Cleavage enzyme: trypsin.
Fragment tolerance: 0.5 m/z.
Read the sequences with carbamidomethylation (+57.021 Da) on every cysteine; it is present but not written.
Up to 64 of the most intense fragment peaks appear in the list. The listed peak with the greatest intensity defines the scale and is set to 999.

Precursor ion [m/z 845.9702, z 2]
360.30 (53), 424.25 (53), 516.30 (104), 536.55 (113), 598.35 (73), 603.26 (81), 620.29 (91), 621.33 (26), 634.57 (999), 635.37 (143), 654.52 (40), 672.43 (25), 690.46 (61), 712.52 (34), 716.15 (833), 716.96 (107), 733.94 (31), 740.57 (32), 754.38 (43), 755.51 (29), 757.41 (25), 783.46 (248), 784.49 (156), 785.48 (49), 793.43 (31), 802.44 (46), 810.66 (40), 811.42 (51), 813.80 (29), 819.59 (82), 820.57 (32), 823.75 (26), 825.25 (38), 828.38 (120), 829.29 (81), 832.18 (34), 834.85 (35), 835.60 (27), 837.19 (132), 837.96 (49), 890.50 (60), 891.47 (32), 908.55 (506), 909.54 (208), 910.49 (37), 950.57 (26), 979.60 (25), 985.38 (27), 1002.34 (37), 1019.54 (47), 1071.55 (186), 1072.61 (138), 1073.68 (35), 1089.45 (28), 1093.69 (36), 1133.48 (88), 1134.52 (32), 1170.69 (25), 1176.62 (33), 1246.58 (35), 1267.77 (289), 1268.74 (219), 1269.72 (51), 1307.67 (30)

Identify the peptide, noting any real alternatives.
#1 FIYPVYPVNPNVLR	0.99

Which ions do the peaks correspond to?
598.35,y5
712.52,y6 +N
811.42,y7 +V
908.55,y8 +P
1071.55,y9 +Y
536.55,y9(2+)
1170.69,y10 +V
1267.77,y11 +P
634.57,y11(2+)
716.15,y12(2+) +Y
424.25,b3 +FIY
620.29,b5 +PV
783.46,b6 +Y
979.60,b8 +PV
1093.69,b9 +N
793.43,y7-H2O
890.50,y8-H2O
837.19,precursor-H2O(2+)
621.33,b5 M+1
784.49,b6 M+1
909.54,y8 M+1
1072.61,y9 M+1
1268.74,y11 M+1

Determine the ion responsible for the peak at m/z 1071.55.
The ion y9 gives the peak at m/z 1071.55; it corresponds to the last 9 residues (YPVNPNVLR), charge 1+.

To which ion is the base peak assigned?
What appears at m/z 634.57 is y11(2+), namely the last 11 residues (PVYPVNPNVLR), charge 2+.

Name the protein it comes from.
Protocadherin Fat 4 (CGI_10011029, K1QB61), residues 6182 to 6195.

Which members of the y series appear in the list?
y5, y6, y7, y8, y9, y10, y11 and y12.